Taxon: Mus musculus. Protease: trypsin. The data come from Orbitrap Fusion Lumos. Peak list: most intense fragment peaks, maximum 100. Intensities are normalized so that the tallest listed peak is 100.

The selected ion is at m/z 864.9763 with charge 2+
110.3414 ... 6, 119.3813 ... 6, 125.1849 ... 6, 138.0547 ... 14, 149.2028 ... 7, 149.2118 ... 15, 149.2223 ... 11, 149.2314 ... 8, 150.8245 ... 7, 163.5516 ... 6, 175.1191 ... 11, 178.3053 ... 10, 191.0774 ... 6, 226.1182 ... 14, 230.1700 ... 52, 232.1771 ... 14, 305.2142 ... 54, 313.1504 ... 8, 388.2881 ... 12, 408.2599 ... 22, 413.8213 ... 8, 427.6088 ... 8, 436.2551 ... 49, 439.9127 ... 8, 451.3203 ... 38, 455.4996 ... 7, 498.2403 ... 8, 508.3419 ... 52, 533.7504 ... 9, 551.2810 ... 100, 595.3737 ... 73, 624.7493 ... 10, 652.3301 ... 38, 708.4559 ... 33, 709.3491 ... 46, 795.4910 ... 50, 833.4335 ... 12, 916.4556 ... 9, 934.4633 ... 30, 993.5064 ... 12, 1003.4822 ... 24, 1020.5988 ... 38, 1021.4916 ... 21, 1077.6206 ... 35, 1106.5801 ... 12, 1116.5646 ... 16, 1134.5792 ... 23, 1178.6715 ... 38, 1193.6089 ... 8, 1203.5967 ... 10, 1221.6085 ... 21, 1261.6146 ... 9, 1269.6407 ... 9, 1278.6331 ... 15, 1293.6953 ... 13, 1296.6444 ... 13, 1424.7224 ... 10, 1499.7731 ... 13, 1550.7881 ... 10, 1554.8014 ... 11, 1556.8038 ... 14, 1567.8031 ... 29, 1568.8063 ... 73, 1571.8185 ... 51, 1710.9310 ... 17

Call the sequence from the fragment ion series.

The 2+ precursor at m/z 864.9763 corresponds to a neutral mass of 1727.938 Da.

y series, C-terminal end first, starting from the mass of water plus a proton (19.018):
y1 451.3203: +432.3025 = K(+304.21)
y2 508.3419: +57.0216 = G
y3 595.3737: +87.0318 = S
y4 708.4559: +113.0822 = L/I
y5 795.4910: +87.0351 = S
y7 1020.5988: +225.1078 = a gap (could be P + Q, in either order)
y8 1077.6206: +57.0218 = G
y9 1178.6715: +101.0509 = T
y10 1293.6953: +115.0238 = D
The whole peptide (MH+) lies 435.25 above the last y ion, matching M with the terminal +304.21

Series: b; read from: N-terminus; start: a proton (1.007):
b1 436.2551: +435.2478 = M with the terminal +304.21
b2 551.2810: +115.0259 = D
b3 652.3301: +101.0491 = T
b4 709.3491: +57.0190 = G
b6 934.4633: +225.1142 = a gap (could be P + Q, in either order)
b7 1021.4916: +87.0283 = S
b8 1134.5792: +113.0876 = L/I
b9 1221.6085: +87.0293 = S
b10 1278.6331: +57.0246 = G
Delta (MH+ - H2O - last b): 432.30 = K(+304.21)

So far the sequence reads (tmtpro)-MDTG[gap 225.1142]SLSGK(tmtpro), with masses in place of the unread parts. Read L as L or I.

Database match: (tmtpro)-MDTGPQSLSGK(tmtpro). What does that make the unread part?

225.1142: PQ, 225.111 by calculation
Total: 1727.937 Da calculated, 1727.938 Da from the precursor.

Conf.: 99%
Fragment matches: b2 = 551.28, y3 = 595.37, intact tag = 305.21, y2 = 508.34, y5 = 795.49, b1 = 436.26, b4 = 709.35, y9 = 1178.67, b3 = 652.33, y1 = 451.32, y7 = 1020.60, y8 = 1077.62, y4 = 708.46, b6 = 934.46, b7-18 = 1003.48, b8 = 1134.58, a1 = 408.26, b7 = 1021.49, b9 = 1221.61, b8-18 = 1116.56, b10 = 1278.63, internal PQ = 226.12, y10 = 1293.70, a7 = 993.51, a8 = 1106.58, b9-18 = 1203.60, b10-17 = 1261.61, b6-18 = 916.46, a9 = 1193.61, internal PQS = 313.15